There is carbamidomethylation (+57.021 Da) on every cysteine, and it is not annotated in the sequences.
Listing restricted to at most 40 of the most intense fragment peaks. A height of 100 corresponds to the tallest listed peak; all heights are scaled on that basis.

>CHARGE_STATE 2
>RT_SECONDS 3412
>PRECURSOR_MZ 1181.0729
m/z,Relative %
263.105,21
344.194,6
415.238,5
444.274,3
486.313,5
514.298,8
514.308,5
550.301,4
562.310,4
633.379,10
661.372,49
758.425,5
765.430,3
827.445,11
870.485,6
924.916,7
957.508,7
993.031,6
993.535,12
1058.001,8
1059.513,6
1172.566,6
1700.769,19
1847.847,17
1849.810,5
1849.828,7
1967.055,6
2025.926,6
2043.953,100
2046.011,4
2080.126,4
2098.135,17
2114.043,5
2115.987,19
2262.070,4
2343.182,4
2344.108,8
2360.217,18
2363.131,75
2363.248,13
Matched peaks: 415.24 b4; 486.31 a5; 514.30 b5; 550.30 y5; 633.38 a6; 661.37 b6; 758.43 b7; 1058.00 y19^2; 1172.57 parent-17^2; 1700.77 y15; 1847.85 y16; 2025.93 y18-18; 2043.95 y18; 2262.07 y20
Candidates:
1. VFAPVFPGTNCEYDTLNAFAK (prob. 0.90)
Modified residues: only the fixed ones
Formula: C109H157N25O32S
Matched intensity: 46%
Backbone bonds with an ion: 8 of 20
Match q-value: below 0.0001
Measured neutral mass: 2360.131 Da

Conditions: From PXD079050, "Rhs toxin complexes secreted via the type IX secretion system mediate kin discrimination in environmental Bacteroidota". The sample was prepared from Chryseobacterium nematophagum. Sample conditions: material: culture supernatant (secreted proteins); time: overnight culture; extract: TCA precipitation. Digestion of the proteins employed trypsin. Analysis was carried out on timsTOF HT.